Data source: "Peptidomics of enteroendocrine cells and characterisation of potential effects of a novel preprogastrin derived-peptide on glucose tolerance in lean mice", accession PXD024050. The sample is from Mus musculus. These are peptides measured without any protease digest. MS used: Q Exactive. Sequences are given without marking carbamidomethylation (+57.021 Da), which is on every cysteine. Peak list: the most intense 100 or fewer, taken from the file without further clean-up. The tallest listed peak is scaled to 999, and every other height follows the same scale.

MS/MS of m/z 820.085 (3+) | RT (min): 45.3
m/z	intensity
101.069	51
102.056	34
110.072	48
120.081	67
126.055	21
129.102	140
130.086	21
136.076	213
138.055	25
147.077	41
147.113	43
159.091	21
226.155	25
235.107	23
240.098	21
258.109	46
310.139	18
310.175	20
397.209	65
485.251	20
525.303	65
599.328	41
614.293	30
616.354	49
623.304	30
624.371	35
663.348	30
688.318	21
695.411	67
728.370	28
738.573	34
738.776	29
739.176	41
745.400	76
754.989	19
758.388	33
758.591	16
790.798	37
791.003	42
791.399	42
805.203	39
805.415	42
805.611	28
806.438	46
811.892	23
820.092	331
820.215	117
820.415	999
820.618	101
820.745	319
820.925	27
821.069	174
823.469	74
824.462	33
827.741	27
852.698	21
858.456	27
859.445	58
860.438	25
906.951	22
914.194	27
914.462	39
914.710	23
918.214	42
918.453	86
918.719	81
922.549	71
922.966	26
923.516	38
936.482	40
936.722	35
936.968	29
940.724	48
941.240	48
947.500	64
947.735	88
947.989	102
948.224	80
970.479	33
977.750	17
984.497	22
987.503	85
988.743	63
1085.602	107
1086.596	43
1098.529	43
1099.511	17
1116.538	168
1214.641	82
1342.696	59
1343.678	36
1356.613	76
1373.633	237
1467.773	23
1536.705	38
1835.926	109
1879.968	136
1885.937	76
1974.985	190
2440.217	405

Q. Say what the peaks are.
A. 147.113 -> y1 | 310.175 -> y2 | 397.209 -> y3 | 525.303 -> y4 | 624.371 -> y5 | 695.411 -> y6 | 823.469 -> y7 | 922.549 -> y8 | 1085.602 -> y9 | 1214.641 -> y10 | 1342.696 -> y11 | 616.354 -> b5 | 745.400 -> b6 | 859.445 -> b7 | 987.503 -> b8 | 1116.538 -> b9 | 1373.633 -> b11 | 1536.705 -> b12 | 129.102 -> y1-H2O | 130.086 -> y1-NH3 | 147.077 -> y2-NH3²⁺ | 806.438 -> y7-NH3 | 663.348 -> y11-NH3²⁺ | 791.399 -> y13-H2O²⁺ | 599.328 -> b5-NH3 | 728.370 -> b6-NH3 | 970.479 -> b8-NH3 | 485.251 -> b8-H2O²⁺ | 1098.529 -> b9-H2O | 1099.511 -> b9-NH3 | 614.293 -> b10-NH3²⁺ | 1356.613 -> b11-NH3 | 101.069 -> a1 | 240.098 -> internal-QE-H2O | 258.109 -> internal-QE | 102.056 -> imm(E) | 120.081 -> imm(F) | 136.076 -> imm(Y) | 1086.596 -> y9 isotope

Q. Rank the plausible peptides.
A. QARFLENQEQEYVQAVKSYK
Conf.: almost certain

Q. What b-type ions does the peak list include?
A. b5, b6, b7, b8, b9, b11 and b12.

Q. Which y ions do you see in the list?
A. y1, y2, y3, y4, y5, y6, y7, y8, y9, y10 and y11.